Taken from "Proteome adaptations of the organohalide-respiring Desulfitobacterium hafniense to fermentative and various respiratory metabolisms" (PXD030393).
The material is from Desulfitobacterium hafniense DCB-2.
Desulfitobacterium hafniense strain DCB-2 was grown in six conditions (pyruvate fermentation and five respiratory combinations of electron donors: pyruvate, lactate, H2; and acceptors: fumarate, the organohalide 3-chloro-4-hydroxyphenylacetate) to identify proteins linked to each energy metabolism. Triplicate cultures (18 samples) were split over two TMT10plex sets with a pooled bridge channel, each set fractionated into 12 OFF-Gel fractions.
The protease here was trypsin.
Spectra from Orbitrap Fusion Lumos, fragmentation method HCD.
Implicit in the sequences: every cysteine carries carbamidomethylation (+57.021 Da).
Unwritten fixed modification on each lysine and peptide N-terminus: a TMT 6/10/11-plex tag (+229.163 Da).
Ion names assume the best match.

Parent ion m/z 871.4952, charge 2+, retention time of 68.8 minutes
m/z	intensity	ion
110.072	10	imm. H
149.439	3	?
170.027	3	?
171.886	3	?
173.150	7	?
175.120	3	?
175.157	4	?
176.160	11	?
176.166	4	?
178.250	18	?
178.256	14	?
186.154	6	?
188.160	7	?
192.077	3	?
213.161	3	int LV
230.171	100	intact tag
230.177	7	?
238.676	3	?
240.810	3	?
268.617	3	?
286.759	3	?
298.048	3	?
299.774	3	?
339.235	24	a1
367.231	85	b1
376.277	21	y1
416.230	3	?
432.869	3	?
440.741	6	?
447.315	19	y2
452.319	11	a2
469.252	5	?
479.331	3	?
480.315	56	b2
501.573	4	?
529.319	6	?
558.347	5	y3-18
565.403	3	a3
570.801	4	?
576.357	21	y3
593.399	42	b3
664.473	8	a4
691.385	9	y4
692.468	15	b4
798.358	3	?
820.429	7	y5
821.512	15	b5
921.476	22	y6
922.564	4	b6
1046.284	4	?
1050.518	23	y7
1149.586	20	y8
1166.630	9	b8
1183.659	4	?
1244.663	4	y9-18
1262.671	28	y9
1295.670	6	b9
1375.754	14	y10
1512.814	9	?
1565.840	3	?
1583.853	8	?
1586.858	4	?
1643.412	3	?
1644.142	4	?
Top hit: HILVETEDEAK
Conf.: very high
Modified residues: only the fixed ones
Bond coverage: 10 of 10
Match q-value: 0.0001
Measured neutral mass: 1740.976 Da
Stretches of unproven order: none